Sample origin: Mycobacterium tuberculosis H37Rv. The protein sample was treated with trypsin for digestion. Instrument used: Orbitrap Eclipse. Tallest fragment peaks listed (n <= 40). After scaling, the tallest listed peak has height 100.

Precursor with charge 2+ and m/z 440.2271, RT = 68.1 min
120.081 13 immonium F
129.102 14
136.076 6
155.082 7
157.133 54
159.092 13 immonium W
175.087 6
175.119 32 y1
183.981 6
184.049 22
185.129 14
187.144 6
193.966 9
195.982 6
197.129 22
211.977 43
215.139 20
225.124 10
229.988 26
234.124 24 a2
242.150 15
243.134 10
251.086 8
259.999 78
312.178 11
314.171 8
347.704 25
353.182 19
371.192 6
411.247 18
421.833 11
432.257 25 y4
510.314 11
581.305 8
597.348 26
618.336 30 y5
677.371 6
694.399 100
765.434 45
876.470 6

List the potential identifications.
NFWAVSR (high, 98%)
Probably mixed in: ALELQAPSVVHR [z=3] - 185.129 b2; 312.178 y2; 314.171 b3; 411.247 y3; 510.314 y4; 597.348 y5; 694.399 y6; 765.434 y7